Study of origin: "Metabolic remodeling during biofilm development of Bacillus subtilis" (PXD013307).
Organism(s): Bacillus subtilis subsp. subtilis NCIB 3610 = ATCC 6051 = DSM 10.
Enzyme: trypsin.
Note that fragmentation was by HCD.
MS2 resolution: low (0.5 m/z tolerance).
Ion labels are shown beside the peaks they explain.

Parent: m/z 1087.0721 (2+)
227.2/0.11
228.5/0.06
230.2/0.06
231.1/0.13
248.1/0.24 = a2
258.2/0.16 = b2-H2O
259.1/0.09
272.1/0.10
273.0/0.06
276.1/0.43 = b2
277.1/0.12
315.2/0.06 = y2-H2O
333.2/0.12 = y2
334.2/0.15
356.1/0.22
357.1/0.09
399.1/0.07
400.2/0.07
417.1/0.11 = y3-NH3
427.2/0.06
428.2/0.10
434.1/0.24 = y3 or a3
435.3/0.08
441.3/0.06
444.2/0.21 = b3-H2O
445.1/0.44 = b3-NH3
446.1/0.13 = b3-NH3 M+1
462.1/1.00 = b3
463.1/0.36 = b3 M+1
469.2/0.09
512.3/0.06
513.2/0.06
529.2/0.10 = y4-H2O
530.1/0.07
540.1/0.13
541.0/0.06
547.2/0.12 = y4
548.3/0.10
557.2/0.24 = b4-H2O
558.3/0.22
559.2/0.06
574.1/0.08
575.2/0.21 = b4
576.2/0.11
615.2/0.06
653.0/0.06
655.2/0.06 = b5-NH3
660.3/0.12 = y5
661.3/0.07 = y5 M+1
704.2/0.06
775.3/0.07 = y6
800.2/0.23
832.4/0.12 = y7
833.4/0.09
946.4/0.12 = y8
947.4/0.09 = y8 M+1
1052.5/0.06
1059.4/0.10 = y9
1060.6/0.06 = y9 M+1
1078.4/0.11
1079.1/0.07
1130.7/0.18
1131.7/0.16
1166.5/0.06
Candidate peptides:
#1 QFWLPEEIALNGDLLTWK: 0.99
Chemical formula: C104H153N23O28
Calculated monoisotopic mass: 2172.1255 Da
Mass error: +1.9 ppm
Observed mass: 2172.130 Da